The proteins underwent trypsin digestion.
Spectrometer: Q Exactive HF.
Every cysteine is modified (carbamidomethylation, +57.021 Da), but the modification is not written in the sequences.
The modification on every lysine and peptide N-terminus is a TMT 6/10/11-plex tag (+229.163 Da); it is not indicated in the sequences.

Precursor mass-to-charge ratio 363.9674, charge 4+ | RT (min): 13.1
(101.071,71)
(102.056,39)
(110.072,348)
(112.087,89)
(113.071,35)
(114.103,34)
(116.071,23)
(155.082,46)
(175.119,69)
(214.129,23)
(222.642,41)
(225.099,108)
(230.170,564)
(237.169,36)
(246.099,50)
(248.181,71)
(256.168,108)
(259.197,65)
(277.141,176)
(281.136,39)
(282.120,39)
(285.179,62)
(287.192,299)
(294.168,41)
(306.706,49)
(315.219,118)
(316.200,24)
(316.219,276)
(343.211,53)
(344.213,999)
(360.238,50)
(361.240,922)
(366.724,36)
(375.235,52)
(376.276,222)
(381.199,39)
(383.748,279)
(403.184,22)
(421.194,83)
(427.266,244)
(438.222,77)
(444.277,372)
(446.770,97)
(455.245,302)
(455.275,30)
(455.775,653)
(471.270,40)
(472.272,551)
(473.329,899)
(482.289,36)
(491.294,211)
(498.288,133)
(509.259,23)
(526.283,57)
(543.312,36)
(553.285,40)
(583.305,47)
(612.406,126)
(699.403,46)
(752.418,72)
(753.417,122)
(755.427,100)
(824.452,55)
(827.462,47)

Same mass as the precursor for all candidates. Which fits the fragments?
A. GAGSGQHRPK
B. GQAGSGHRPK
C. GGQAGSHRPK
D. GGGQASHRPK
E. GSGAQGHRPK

C, sequence GGQAGSHRPK.

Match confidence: confident
Interpreted peaks:
Q immonium 101.071
H immonium 110.072
R-NH3 immonium 112.087
int. SH 225.099
cleaved tag 230.170
y2^2 237.169
y4^3 256.168
a1 259.197
int. GSH 282.120
y5^3 285.179
b1 287.192
int. HR 294.168
y3-NH3^2 306.706
y3^2 315.219
a2 316.219
b2 344.213
y4-NH3^2 375.235
y1 376.276
int. SHR 381.199
y4^2 383.748
y5^2 427.266
int. GSHR 438.222
a3 444.277
y6-H2O^2 446.770
b3-NH3 455.245
y6^2 455.775
b3 472.272
y2 473.329
y7-H2O^2 482.289
y7^2 491.294
b4-NH3 526.283
b4 543.312
b5-NH3 583.305
y3-NH3 612.406